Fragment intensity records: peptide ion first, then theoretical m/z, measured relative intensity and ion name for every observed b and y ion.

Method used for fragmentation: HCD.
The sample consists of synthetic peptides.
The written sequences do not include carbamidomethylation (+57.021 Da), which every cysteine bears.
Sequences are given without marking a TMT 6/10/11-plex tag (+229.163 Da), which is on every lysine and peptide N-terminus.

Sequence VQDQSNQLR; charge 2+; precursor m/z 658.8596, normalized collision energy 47
{175.119, 100} y1
{288.203, 16} y2
{329.239, 53} b1
{457.297, 38} b2
{530.305, 7} y4
{572.324, 76} b3
{617.337, 9} y5
{700.383, 31} b4
{745.395, 58} y6
{787.415, 20} b5
{901.458, 15} b6
{988.481, 11} y8
{1142.600, 9} b8

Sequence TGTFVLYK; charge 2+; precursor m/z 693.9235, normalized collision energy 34
{331.218, 37} b1
{376.276, 72} y1
{388.239, 23} b2
{489.287, 56} b3
{539.339, 77} y2
{636.355, 96} b4
{652.423, 75} y3
{735.424, 100} b5
{751.492, 30} y4
{848.508, 67} b6
{898.560, 21} y5
{999.608, 8} y6
{1011.571, 21} b7
{1056.629, 25} y7

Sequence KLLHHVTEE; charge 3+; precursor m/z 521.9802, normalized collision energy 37
{148.060, 5} y1
{277.103, 1} y2
{294.218, 2} b1++
{350.760, 5} b2++
{378.151, 2} y3
{407.302, 19} b3++
{475.831, 100} b4++
{544.361, 27} b5++
{587.428, 2} b1
{593.895, 4} b6++
{614.278, 1} y5
{700.512, 2} b2
{813.596, 4} b3
{950.655, 6} b4

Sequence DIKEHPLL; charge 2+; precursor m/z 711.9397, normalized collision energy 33
{245.186, 5} y2
{342.239, 25} y3
{345.197, 10} b1
{458.281, 2} b2
{472.794, 17} b4++
{479.298, 5} y4
{539.845, 3} y7++
{541.324, 100} b5++
{589.850, 19} b6++
{646.392, 44} b7++
{815.539, 4} b3
{944.582, 10} b4
{965.598, 2} y6
{1078.682, 3} y7
{1081.641, 18} b5

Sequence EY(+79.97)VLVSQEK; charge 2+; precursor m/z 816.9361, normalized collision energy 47
{359.213, 100} b1
{376.276, 35} y1
{505.318, 20} y2
{602.242, 87} b2
{633.377, 6} y3
{701.311, 53} b3
{720.409, 23} y4
{814.395, 27} b4
{819.477, 7} y5
{913.463, 6} b5
{932.561, 5} y6

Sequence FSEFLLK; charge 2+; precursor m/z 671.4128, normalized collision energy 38
{376.276, 100} y1
{377.239, 51} b1
{464.271, 22} b2
{489.360, 52} y2
{593.313, 45} b3
{602.444, 26} y3
{740.382, 32} b4
{749.512, 21} y4
{853.466, 23} b5
{878.555, 6} y5
{965.587, 13} y6

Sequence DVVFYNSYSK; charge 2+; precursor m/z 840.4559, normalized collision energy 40
{345.197, 100} b1
{376.276, 27} y1
{444.266, 77} b2
{463.308, 29} y2
{543.334, 70} b3
{626.371, 14} y3
{690.402, 43} b4
{713.403, 24} y4
{827.446, 21} y5
{853.466, 14} b5
{967.509, 12} b6
{990.509, 18} y6
{1054.541, 7} b7
{1137.578, 20} y7
{1217.604, 2} b8
{1236.646, 9} y8
{1304.636, 3} b9
{1335.715, 4} y9

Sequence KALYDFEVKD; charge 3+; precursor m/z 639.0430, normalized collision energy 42
{294.218, 29} b1++
{329.736, 53} b2++
{386.278, 36} b3++
{467.810, 10} b4++
{491.303, 36} y2
{525.323, 100} b5++
{587.428, 17} b1
{590.371, 23} y3
{598.858, 12} b6++
{658.465, 10} b2
{663.379, 22} b7++
{712.913, 2} b8++
{719.414, 9} y4
{771.549, 7} b3
{866.482, 15} y5
{934.613, 2} b4
{981.509, 6} y6
{1049.640, 13} b5
{1144.572, 5} y7
{1196.708, 3} b6
{1257.656, 2} y8
{1325.751, 5} b7
{1328.694, 2} y9

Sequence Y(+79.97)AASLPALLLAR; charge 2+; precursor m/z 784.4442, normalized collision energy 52
{175.119, 100} y1
{246.156, 23} y2
{359.240, 14} y3
{472.324, 11} y4
{473.200, 72} b1
{544.237, 50} b2
{585.408, 5} y5
{615.274, 54} b3
{656.445, 2} y6
{702.306, 68} b4
{753.498, 12} y7
{815.390, 42} b5
{912.443, 6} b6
{983.480, 11} b7
{1095.688, 4} y11

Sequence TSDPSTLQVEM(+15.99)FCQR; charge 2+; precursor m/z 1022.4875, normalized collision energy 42
{175.119, 19} y1
{303.178, 9} y2
{331.218, 18} b1
{418.250, 13} b2
{463.208, 6} y3
{533.277, 100} b3
{610.277, 8} y4
{630.330, 2} b4
{717.362, 5} b5
{818.409, 10} b6
{931.493, 5} b7
{1059.552, 7} b8
{1158.620, 2} b9
{1287.663, 1} b10

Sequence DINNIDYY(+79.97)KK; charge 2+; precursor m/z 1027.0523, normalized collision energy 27
{345.197, 43} b1
{376.276, 22} y1
{458.281, 25} b2
{572.324, 19} b3
{627.830, 3} y5++
{686.367, 21} b4
{733.534, 11} y2
{741.394, 5} y7++
{798.415, 13} y8++
{799.451, 36} b5
{839.418, 12} b9++
{854.957, 91} y9++
{914.478, 100} b6
{976.563, 10} y3
{1077.541, 7} b7
{1139.627, 61} y4
{1254.654, 19} y5
{1320.571, 4} b8
{1367.738, 5} y6
{1481.781, 3} y7
{1708.908, 3} y9

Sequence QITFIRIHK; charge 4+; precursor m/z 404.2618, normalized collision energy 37
{120.081, 20} imm(F)
{257.171, 8} y2++
{348.229, 2} y6+++
{358.229, 100} b1
{376.276, 26} y1
{391.764, 7} y4++
{448.306, 30} y5++
{471.313, 21} b2
{494.811, 4} b6++
{513.335, 20} y2
{521.840, 48} y6++
{572.361, 27} b3
{626.419, 9} y3

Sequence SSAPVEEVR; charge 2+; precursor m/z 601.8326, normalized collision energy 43
{175.119, 92} y1
{274.187, 100} y2
{317.202, 20} b1
{364.701, 1} y6++
{403.230, 19} y3
{404.234, 36} b2
{475.271, 80} b3
{532.273, 3} y4
{572.324, 10} b4
{631.341, 1} y5
{671.393, 23} b5
{728.394, 11} y6
{799.431, 5} y7
{800.435, 23} b6
{886.463, 6} y8
{929.478, 12} b7

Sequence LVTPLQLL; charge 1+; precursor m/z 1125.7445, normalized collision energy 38
{132.102, 3} y1
{343.254, 100} b1
{373.245, 1} y3
{442.323, 72} b2
{543.370, 42} b3
{583.381, 1} y5
{640.423, 1} b4
{753.507, 6} b5
{881.566, 5} b6